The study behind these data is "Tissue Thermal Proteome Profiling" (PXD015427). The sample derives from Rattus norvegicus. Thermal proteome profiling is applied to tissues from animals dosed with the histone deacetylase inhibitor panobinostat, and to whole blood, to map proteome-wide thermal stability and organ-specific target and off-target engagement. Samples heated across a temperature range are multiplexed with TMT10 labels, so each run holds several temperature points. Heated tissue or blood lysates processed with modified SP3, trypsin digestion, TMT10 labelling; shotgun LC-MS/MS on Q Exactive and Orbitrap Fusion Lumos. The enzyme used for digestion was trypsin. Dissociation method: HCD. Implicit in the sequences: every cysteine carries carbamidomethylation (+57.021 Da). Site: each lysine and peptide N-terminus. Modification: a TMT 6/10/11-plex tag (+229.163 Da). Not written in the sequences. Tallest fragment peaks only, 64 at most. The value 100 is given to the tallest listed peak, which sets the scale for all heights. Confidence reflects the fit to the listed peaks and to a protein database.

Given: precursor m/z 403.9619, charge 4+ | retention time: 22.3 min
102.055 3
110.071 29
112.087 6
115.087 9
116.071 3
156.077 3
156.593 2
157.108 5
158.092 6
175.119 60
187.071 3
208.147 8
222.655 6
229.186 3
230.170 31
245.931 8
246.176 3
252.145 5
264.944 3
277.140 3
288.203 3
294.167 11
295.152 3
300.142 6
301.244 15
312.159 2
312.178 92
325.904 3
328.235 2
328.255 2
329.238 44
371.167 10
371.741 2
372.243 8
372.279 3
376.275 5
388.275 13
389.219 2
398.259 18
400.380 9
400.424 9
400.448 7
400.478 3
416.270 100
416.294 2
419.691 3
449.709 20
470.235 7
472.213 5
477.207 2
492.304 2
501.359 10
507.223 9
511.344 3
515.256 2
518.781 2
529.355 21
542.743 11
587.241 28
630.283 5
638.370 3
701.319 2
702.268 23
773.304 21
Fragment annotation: y1 at 175.119; y2 at 312.178; y2^2 at 156.593; y7^2 at 449.709; y7^3 at 300.142; y8^2 at 507.223; y9^2 at 542.743; b1 at 329.238; b2 at 416.270; b3 at 529.355; y1-H2O at 157.108; y1-NH3 at 158.092; y2-H2O at 294.167; y2-NH3 at 295.152; b2-H2O at 398.259; b3-H2O at 511.344; a1 at 301.244; a2 at 388.275; a3 at 501.359; int AD at 187.071; int GREE at 472.213; imm. E at 102.055; imm. H at 110.071; imm. R-NH3 at 112.087; whole tag at 230.170
Top candidate: VSLADGREEDHR (near certain)
Modifications: only the fixed ones
Monoisotopic mass: 1611.8168 Da
Precursor error: +1.1 ppm
Matched intensity: 70%
Protein's organism: Rattus norvegicus
Order not fixed by the main ion series: G6-D10